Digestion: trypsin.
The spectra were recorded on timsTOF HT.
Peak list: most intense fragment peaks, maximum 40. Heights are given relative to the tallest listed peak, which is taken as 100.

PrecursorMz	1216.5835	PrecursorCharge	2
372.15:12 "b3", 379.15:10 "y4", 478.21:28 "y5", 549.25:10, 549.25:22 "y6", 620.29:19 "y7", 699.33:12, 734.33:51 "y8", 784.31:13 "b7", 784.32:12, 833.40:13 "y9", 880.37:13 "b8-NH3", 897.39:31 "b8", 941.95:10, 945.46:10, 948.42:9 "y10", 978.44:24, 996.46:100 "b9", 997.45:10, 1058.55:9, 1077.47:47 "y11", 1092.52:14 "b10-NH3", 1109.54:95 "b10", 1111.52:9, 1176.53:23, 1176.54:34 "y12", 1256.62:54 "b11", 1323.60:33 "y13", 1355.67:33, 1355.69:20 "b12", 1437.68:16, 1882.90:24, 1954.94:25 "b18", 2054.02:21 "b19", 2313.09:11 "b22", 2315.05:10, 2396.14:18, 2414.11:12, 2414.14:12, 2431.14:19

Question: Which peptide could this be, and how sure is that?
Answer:
  NQEPEDALVLFVEDVNAAVDGST | very strong, 99%